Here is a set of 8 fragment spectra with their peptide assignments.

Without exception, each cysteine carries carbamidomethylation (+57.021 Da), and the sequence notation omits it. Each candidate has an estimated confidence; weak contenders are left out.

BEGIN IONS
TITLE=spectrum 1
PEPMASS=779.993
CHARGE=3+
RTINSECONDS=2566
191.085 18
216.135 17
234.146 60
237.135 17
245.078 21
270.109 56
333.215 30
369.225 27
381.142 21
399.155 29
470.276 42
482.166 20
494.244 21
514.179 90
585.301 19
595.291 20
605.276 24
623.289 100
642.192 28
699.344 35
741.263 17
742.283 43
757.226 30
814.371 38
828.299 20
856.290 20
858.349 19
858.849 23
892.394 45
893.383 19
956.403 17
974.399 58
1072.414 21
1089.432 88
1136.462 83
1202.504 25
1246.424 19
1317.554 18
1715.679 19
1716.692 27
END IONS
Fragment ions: 216.135 is y2-H2O, 234.146 is y2, 237.135 is internal HV, 245.078 is internal DE, 270.109 is internal PGD, 333.215 is y3, 399.155 is internal EPGD, 470.276 is y4, 482.166 is internal DNDH, 494.244 is b4, 514.179 is internal PGDED, 585.301 is y5, 595.291 is a5, 605.276 is b5-H2O, 623.289 is b5, 699.344 is y6, 814.371 is y7, 858.349 is y15++, 858.849 is y15++ isotope, 892.394 is b8, 956.403 is y8-H2O, 974.399 is y8, 1072.414 is y9-NH3, 1089.432 is y9, 1136.462 is b10, 1202.504 is y10, 1317.554 is y11, 1715.679 is y15, 1716.692 is y15 isotope
Proposed peptide: KFSMEPGDEDLDCDNDHVSK (confident, 99%)
Chemical formula: C95H144N26O39S2 | Explained intensity: 80% | Measured neutral mass: 2336.957 Da

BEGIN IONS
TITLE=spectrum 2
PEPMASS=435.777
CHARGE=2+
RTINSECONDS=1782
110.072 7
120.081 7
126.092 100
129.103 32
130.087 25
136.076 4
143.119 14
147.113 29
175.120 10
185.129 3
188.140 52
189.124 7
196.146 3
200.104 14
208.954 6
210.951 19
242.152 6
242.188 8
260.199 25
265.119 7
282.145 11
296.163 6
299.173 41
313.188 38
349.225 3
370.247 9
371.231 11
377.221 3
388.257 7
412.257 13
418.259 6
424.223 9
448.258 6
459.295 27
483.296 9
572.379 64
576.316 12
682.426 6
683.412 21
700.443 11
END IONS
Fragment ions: 129.103 is y1-H2O, 130.087 is y1-NH3, 143.119 is a1, 147.113 is y1, 185.129 is internal LA, 200.104 is internal AQ, 242.152 is b4++, 242.188 is y2-H2O, 260.199 is y2, 282.145 is b2-NH3, 299.173 is b2, 313.188 is internal QLA, 370.247 is y3-H2O, 371.231 is y3-NH3, 388.257 is y3, 412.257 is b3, 459.295 is y4, 483.296 is b4, 572.379 is y5, 683.412 is y6-NH3, 700.443 is y6
Proposed peptide: [+42.0106]-KQLAQIK (fairly confident, 95%)
Chemical formula: C39H71N11O11 | Explained intensity: 60% | Measured neutral mass: 869.539 Da

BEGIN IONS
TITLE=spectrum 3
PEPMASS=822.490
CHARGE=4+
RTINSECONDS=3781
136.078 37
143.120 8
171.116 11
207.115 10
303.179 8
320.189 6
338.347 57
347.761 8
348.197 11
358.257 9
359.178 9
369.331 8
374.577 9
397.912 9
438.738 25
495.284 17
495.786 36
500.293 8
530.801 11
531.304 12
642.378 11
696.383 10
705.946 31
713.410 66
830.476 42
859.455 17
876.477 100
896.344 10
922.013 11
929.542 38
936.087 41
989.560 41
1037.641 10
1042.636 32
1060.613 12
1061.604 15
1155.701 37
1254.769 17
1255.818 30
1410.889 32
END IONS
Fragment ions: 136.078 is immonium Y, 143.120 is internal LG-CO, 171.116 is internal LG, 348.197 is internal IAY, 359.178 is b3, 642.378 is b6, 696.383 is b7-NH3, 705.946 is y12++, 713.410 is b7, 830.476 is y6, 859.455 is b8-NH3, 876.477 is b8, 929.542 is y7, 936.087 is y16++, 989.560 is b9, 1042.636 is y8, 1060.613 is b10, 1155.701 is y9, 1254.769 is y10, 1410.889 is y12
Proposed peptide: NPFLGIAYIAVGSISFLLGVVLLVINHKYR (fairly confident, 85%)
Chemical formula: C159H252N38O37 | Explained intensity: 66% | Measured neutral mass: 3285.931 Da

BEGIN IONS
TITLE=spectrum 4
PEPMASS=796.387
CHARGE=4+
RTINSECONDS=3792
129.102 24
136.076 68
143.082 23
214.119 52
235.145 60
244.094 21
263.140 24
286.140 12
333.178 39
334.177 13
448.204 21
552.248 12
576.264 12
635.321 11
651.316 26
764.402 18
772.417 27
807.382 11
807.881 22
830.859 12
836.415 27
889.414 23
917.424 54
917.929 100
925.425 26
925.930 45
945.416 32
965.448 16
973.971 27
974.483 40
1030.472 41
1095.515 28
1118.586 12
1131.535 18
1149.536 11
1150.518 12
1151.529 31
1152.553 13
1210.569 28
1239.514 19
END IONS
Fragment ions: 129.102 is y1-H2O, 136.076 is immonium Y, 143.082 is internal AA, 235.145 is a2, 244.094 is internal QD, 263.140 is b2, 333.178 is y3, 334.177 is b3, 448.204 is y4, 552.248 is b5, 576.264 is y5, 651.316 is b6, 764.402 is b7, 807.382 is y13++, 836.415 is y7, 917.424 is y15++, 917.929 is y15++ isotope, 965.448 is y8, 973.971 is y16++, 1095.515 is y19++, 1151.529 is y9
Proposed peptide: YVAAM[+15.9949]VLSAAGDALGYYNGKWEFLQDGEK (confident, 99%)
Chemical formula: C145H212N34O45S | Explained intensity: 59% | Measured neutral mass: 3181.519 Da

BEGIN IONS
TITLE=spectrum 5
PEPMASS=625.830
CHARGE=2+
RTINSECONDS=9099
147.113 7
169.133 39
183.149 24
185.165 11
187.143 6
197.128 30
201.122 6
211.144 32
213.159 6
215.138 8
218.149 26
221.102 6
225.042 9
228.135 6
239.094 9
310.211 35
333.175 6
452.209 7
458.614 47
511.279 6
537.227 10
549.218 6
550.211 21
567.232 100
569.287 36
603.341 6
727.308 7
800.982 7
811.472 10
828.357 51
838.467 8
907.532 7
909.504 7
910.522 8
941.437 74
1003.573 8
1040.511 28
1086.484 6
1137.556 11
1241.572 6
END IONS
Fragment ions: 147.113 is y1, 169.133 is internal PV-CO, 183.149 is a2, 185.165 is internal VI-CO, 187.143 is internal IT-CO, 197.128 is internal PV, 201.122 is y2-NH3, 211.144 is b2, 213.159 is internal VI, 215.138 is internal IT, 218.149 is y2, 310.211 is b3, 333.175 is y3, 569.287 is y10++, 727.308 is y6, 828.357 is y7, 941.437 is y8, 1040.511 is y9, 1137.556 is y10
Proposed peptide: LPVITCYADAK (fairly confident, 90%)
Chemical formula: C56H91N13O17S | Explained intensity: 60% | Measured neutral mass: 1249.645 Da

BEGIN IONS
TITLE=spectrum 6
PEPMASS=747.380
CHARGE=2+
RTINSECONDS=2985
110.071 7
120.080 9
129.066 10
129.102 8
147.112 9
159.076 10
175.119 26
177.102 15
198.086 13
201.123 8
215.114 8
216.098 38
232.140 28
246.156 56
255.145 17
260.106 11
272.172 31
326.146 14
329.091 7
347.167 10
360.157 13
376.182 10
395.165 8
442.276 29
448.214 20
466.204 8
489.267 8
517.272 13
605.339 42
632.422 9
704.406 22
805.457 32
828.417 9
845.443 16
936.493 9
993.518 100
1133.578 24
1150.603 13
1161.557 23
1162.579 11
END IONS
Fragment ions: 129.066 is b2, 159.076 is internal AS, 175.119 is y1, 198.086 is b3-H2O, 201.123 is internal TV, 215.114 is internal R[+0.9840]G, 216.098 is b3, 255.145 is y2-NH3, 272.172 is y2, 326.146 is b4-H2O, 442.276 is y4, 605.339 is y5, 704.406 is y6, 805.457 is y7, 936.493 is y8, 993.518 is y9, 1133.578 is y10-NH3, 1150.603 is y10
Proposed peptide: GASQR[+0.9840]GMTVYGLPR (confident, 99%)
Chemical formula: C63H104N20O20S | Explained intensity: 59% | Measured neutral mass: 1492.745 Da

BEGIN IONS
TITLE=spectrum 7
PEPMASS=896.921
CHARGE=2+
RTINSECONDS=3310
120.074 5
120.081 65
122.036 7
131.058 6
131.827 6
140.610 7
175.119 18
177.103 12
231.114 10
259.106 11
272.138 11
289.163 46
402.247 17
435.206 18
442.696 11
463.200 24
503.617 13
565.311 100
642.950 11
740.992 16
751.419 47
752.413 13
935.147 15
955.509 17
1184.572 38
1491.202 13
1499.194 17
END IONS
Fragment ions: 120.081 is immonium F, 175.119 is y1, 259.106 is b2-H2O, 272.138 is y2-NH3, 289.163 is y2, 402.247 is y3, 463.200 is b4-H2O, 565.311 is y4, 751.419 is y6, 955.509 is y8, 1184.572 is y10
Proposed peptide: EFGFQNN[+0.9840]GFSVYINR (fairly confident, 85%); or EFGFQN[+0.9840]NGFSVYINR (doubtful, 15%)
The peaks do not settle the modification site.
Chemical formula: C82H113N21O25 | Explained intensity: 69% | Measured neutral mass: 1791.827 Da

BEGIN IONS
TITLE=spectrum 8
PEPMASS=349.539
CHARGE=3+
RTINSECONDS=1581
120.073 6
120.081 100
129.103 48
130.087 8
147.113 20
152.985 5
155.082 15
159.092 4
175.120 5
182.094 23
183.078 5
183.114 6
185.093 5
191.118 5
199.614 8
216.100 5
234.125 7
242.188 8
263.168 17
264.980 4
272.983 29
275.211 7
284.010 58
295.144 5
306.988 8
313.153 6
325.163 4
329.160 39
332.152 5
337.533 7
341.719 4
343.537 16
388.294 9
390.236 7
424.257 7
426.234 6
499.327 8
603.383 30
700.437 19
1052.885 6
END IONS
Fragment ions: 120.081 is immonium F, 129.103 is y1-H2O, 130.087 is y1-NH3, 147.113 is y1, 182.094 is b2-H2O, 183.078 is b2-NH3, 185.093 is internal PS, 216.100 is internal SQ, 242.188 is internal LK, 275.211 is y2, 313.153 is internal PSQ, 329.160 is b3-H2O, 341.719 is y6-H2O++, 343.537 is prec-H2O+++, 388.294 is y3, 424.257 is y7++, 426.234 is internal PSQL, 499.327 is y4-NH3, 603.383 is y5, 700.437 is y6
Proposed peptide: QAFPSQLKK (confident, 99%)
Chemical formula: C48H79N13O13 | Explained intensity: 64% | Measured neutral mass: 1045.595 Da

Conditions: The sample was sourced from Homo sapiens. The peptides result from digestion with trypsin. The spectra were recorded with HCD fragmentation.